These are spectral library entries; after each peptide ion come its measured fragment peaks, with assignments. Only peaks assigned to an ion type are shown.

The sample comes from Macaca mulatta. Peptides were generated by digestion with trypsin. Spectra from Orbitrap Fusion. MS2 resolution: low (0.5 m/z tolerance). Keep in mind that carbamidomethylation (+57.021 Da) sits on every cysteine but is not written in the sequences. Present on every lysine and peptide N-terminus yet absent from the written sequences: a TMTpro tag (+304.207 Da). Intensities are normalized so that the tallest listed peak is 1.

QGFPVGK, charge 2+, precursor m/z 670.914
433.3;0.19 b1
451.2;0.06 y1
490.3;0.11 b2
508.3;0.28 y2
607.4;0.03 y3
609.4;0.15 a3
637.4;0.91 b3
638.4;0.13 b3 M+1
661.8;0.08 p-H2O^2
704.4;1.00 y4
705.5;0.16 y4 M+1
717.3;0.04 b4-NH3
833.5;0.24 b5
851.5;0.09 y5
908.5;0.29 y6
909.6;0.07 y6 M+1
How sure: high, 99%